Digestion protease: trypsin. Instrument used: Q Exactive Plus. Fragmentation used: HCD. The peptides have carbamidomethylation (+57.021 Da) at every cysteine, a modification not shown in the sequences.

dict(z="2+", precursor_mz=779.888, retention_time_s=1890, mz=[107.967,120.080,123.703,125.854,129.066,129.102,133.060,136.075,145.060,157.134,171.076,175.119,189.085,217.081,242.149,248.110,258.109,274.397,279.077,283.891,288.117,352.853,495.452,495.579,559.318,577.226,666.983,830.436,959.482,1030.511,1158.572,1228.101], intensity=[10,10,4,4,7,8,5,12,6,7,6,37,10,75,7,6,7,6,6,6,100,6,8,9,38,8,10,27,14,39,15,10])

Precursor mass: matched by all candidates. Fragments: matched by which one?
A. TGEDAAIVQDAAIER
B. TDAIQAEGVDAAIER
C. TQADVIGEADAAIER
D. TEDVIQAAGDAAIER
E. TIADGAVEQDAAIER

Best fit: B

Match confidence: firm, 99%
Labelled peaks:
y(1): 175.119
a(2): 189.085
b(2): 217.081
internal IQ: 242.149
internal AEG: 258.109
b(3): 288.117
y(5): 559.318
y(8): 830.436
y(9): 959.482
y(10): 1030.511
y(11): 1158.572